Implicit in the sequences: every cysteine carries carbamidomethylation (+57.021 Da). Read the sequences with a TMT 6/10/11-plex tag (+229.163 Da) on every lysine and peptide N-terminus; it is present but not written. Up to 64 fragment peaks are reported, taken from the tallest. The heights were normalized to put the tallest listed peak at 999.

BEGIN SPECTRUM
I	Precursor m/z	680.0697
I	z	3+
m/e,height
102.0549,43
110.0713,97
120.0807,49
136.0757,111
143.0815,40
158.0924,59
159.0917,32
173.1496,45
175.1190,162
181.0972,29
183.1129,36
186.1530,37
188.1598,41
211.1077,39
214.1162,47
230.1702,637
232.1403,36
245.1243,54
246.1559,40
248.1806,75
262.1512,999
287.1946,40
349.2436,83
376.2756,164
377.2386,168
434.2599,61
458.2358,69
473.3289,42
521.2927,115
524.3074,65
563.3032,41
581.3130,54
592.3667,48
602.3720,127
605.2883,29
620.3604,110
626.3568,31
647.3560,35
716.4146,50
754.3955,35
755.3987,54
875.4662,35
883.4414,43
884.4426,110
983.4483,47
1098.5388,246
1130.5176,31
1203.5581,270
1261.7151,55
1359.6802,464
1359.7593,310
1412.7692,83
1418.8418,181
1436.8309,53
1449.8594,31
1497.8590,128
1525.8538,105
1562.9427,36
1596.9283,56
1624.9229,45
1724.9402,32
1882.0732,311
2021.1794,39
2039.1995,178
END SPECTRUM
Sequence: FGSVPFTKNPEK
Chance of being right: 99%
Other contenders: none
Mods: only the fixed ones; Chemical formula: C87[13C]12H155N18[15N]3O24; Calculated mass: 2037.1867 Da; Precursor mass error: +0.3 ppm; Explained intensity: 27%; Backbone bonds with an ion: 7 of 11; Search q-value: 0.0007; Order not shown by the fragments: P5-K8, P10-E11
Peak labels: 376.2756: y1 | 602.3720: y3 | 716.4146: y4 | 1418.8418: y8 | 377.2386: b1 | 434.2599: b2 | 521.2927: b3 | 620.3604: b4 | 1436.8309: b9 | 349.2436: a1 | 592.3667: a4 | 102.0549: imm(E) | 120.0807: imm(F) | 230.1702: tag ion

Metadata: The sample is from Homo sapiens. Experimental condition: material: esophageal biopsy; multiplexed: Barrett's esophagus, paired adjacent normal and non-Barrett's control biopsies. The proteins had been digested by trypsin. Acquisition was done on Q Exactive HF-X. Charge deconvolution was applied to those fragments whose charge was readable.